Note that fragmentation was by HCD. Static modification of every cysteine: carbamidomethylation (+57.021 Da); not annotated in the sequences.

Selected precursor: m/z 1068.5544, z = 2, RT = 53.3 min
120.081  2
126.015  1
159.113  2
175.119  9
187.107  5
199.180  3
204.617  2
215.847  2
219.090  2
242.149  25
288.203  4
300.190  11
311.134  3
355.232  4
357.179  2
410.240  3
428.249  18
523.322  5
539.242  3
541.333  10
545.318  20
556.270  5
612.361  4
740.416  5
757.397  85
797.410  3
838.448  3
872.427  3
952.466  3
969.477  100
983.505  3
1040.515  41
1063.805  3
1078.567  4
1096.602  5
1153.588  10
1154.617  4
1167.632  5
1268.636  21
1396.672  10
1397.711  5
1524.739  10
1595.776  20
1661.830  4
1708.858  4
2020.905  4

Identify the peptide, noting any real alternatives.
  SVLQIAQQDLAPDPDAWLR, probability 0.99

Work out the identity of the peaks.
mz,ion
175.119,y1
288.203,y2
545.318,y4
757.397,y6
872.427,y7
969.477,y8
1040.515,y9
1153.588,y10
1268.636,y11
1396.672,y12
1524.739,y13
1595.776,y14
1708.858,y15
187.107,b2
300.190,b3
428.249,b4
541.333,b5
983.505,b9
1096.602,b10
1167.632,b11
410.240,b4-H2O
523.322,b5-H2O
159.113,a2
242.149,internal LQ
355.232,internal LQI